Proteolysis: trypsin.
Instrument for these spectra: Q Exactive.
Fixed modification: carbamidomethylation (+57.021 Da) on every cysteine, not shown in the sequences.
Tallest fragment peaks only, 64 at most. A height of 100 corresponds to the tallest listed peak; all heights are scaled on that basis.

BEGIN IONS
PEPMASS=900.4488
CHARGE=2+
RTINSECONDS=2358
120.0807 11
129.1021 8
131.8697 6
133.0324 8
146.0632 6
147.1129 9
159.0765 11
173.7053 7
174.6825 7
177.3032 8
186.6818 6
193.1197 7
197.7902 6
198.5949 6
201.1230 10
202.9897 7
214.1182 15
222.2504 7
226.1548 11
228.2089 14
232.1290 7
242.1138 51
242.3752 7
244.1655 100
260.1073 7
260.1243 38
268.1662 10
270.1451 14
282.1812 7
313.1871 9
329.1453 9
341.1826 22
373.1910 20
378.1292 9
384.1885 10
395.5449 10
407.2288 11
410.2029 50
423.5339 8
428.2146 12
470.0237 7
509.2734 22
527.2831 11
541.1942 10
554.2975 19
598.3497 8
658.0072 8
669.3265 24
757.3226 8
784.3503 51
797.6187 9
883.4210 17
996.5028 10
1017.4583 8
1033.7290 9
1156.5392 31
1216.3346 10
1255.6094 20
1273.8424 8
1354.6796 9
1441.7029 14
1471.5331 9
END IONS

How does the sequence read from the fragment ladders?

Precursor m/z 900.4488 at 2+ works out to 1798.883 Da neutral mass.

y ladder from the C-terminus, baseline water + proton = 19.018:
y1 147.1129: +128.0951 = K
y2 244.1655: +97.0526 = P
y3 407.2288: +163.0633 = Y
y4 554.2975: +147.0687 = F
y5 669.3265: +115.0290 = D
y6 784.3503: +115.0238 = maybe D
y7 883.4210: +99.0707 = V
y8 996.5028: +113.0818 = L/I
y9 1156.5392: +160.0364 = C(+57.02)
y10 1255.6094: +99.0702 = V
y11 1354.6796: +99.0702 = V
y12 1441.7029: +87.0233 = S
How far from the last y ion to MH+? 358.19 = an unassigned stretch

b ions read from the N-terminal end; the starting point is a proton (1.007):
b2 159.0765: +158.0692 = a gap consistent with A + S, or G + T
b3 260.1243: +101.0478 = T

From b 260.1243, y 1441.7029 and the neutral mass: 99.07 = V

So far the sequence reads [158.0692 Da]TVSVVCLV[115.0238 Da]DFYPK, with masses in place of the unread parts. L = Leu or Ile.

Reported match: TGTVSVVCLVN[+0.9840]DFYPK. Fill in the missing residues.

TG accounts for the 158.0692 gap (calc. 158.069).
N[+0.9840] accounts for the 115.0238 gap (calc. 115.027).
The peptide's calculated mass is 1798.881 Da.

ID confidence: near certain
Fragment matches: 147.1129 y1 | 244.1655 y2 | 407.2288 y3 | 554.2975 y4 | 669.3265 y5 | 784.3503 y6 | 883.4210 y7 | 996.5028 y8 | 1156.5392 y9 | 1255.6094 y10 | 1354.6796 y11 | 1441.7029 y12 | 159.0765 b2 | 260.1243 b3 | 129.1021 y1-18 | 226.1548 y2-18 | 242.1138 b3-18 | 341.1826 b4-18 | 428.2146 b5-18 | 527.2831 b6-18 | 232.1290 a3 | 201.1230 int. TV | 260.1073 int. VC | 373.1910 int. VCL | 378.1292 int. N[+0.9840]DF | 541.1942 int. N[+0.9840]DFY | 120.0807 imm(F)